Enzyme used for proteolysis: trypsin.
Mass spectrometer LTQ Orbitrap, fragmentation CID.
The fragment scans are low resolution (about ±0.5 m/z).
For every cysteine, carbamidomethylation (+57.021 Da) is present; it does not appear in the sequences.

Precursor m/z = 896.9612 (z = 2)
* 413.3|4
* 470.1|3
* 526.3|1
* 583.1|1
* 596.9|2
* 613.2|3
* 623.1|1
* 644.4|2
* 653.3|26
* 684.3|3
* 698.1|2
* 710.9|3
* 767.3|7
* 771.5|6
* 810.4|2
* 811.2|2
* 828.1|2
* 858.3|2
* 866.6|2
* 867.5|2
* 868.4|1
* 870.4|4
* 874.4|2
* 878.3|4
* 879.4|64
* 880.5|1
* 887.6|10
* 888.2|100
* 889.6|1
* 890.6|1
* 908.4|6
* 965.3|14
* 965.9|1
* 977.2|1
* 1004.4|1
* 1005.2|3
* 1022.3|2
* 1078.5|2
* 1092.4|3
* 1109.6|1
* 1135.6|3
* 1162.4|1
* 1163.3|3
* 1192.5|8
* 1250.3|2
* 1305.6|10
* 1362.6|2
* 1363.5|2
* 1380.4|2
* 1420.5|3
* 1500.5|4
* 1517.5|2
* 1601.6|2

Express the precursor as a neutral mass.
1791.908 Da, the result of (m/z minus 1.00728) times 2.

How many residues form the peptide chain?
It has 17 residues.

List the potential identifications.
QMLDLGGLGHSASLHTR (confident)

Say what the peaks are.
413.3 (y3), 470.1 (b4-18), 613.2 (y5), 653.3 (y13(2+)), 684.3 (y6), 698.1 (b7-17), 710.9 (y14(2+)), 767.3 (y15(2+)), 771.5 (y7), 888.2 (parent-18(2+)), 908.4 (y8), 965.3 (y9), 1005.2 (b10-17), 1022.3 (b10), 1078.5 (y10), 1092.4 (b11-17), 1135.6 (y11), 1163.3 (b12-17), 1192.5 (y12), 1305.6 (y13), 1363.5 (b14-17), 1420.5 (y14), 1500.5 (b15-17), 1517.5 (b15)